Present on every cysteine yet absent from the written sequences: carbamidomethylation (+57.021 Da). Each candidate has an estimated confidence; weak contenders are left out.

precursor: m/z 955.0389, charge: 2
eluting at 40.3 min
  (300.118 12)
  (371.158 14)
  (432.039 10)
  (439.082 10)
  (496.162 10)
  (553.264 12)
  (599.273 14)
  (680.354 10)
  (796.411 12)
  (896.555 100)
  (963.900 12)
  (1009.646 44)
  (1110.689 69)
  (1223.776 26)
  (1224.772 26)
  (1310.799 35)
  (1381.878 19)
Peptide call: IDSPDASLTLPVEAVLLR - strong, 90%
Calculated mass: 1908.0568 Da
Error: +3.4 ppm
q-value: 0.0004
Protein match: Cobalt-zinc-cadmium resistance protein (MXAN_7438, Q1CVN0)
Location: 291-308
Taxon: Myxococcus xanthus
Precursor neutral mass: 1908.063 Da
Order not shown by the fragments: I1-A6, P11-R18
Marked peaks: 300.118 [int DSP], 371.158 [int SPDA], 599.273 [b6], 896.555 [y8], 1009.646 [y9], 1110.689 [y10], 1223.776 [y11], 1224.772 [y11 isotope], 1310.799 [y12]

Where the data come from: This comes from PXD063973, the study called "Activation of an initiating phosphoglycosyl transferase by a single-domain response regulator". Organism of origin: Myxococcus xanthus DK 1622. Sample conditions: strain: DK1622 background; material: cells. Digestion enzyme: trypsin. The peptide ions were fragmented by HCD; the mass spectrometer was Orbitrap Exploris 480.